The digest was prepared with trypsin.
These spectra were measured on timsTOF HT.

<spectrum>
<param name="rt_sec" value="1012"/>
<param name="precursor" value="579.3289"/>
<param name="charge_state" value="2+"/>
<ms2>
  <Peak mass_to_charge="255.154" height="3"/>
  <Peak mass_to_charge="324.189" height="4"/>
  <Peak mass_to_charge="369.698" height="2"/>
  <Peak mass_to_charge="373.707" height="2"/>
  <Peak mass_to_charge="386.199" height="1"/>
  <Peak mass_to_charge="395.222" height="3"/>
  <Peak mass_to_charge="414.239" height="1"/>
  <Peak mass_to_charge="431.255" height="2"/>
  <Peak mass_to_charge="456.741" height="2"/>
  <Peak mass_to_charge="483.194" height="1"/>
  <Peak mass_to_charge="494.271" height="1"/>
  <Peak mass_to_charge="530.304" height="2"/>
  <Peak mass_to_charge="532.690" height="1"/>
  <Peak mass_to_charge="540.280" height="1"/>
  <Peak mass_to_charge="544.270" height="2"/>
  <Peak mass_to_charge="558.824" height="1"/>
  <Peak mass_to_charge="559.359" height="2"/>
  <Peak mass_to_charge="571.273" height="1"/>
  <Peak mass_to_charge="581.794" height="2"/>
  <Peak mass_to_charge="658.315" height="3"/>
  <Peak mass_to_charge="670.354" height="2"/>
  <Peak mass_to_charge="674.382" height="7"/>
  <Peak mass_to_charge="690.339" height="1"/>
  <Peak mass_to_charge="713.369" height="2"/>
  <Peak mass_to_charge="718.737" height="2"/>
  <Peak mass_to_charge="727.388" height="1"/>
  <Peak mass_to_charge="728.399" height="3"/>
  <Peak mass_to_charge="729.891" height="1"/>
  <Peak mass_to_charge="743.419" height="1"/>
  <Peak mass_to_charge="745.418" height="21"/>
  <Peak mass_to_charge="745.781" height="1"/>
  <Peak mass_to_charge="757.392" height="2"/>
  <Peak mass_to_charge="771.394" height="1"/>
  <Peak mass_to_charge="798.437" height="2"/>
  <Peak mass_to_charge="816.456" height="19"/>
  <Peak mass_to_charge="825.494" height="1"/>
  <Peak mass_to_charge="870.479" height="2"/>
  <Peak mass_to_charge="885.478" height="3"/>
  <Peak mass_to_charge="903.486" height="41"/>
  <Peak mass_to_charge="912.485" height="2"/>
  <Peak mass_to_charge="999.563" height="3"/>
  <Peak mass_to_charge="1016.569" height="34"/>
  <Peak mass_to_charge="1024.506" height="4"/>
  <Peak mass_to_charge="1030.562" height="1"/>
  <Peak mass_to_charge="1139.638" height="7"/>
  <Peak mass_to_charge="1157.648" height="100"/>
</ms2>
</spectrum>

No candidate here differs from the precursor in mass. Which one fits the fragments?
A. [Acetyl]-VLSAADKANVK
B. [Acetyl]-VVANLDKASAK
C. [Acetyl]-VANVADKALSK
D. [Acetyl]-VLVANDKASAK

The peptide is [Acetyl]-VLSAADKANVK (A). Compare the matched b and y ions: 10 for A, 1 for B, 1 for C and 2 for D.

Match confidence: almost certain, 99%
Peaks accounted for: {"324.189": "b3-H2O", "386.199": "internal-AADK", "431.255": "y4", "456.741": "b9^2+", "559.359": "y5", "674.382": "y6", "728.399": "y7-NH3", "745.418": "y7", "798.437": "b8", "816.456": "y8", "885.478": "y9-H2O", "903.486": "y9", "912.485": "b9", "1016.569": "y10", "1157.648": "precursor"}